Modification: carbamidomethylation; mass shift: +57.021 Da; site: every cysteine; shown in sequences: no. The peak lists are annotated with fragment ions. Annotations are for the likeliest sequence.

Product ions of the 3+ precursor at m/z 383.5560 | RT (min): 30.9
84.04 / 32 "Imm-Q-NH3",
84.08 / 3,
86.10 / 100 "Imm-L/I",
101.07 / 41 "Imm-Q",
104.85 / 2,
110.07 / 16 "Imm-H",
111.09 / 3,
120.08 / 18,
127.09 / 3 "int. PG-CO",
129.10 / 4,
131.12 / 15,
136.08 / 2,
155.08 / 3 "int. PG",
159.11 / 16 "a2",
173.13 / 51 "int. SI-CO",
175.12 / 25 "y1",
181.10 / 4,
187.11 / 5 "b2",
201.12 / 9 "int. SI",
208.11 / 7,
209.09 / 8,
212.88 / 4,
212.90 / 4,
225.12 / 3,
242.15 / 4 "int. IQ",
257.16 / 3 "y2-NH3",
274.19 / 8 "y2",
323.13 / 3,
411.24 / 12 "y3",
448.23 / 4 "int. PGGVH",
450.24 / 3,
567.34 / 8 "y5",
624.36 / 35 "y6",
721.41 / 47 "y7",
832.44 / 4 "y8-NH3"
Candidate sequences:
1. VSIQPGGVHVR 0.99
Mass error: -0.0 ppm | Bonds covered: 7 of 10 | Precursor neutral mass: 1147.646 Da

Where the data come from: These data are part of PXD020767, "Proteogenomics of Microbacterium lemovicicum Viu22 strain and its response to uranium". Source species: Microbacterium sp. LEw-1055. Sample conditions: strain: Viu22. The peptides come from proteins digested with trypsin. Source instrument: Q Exactive HF.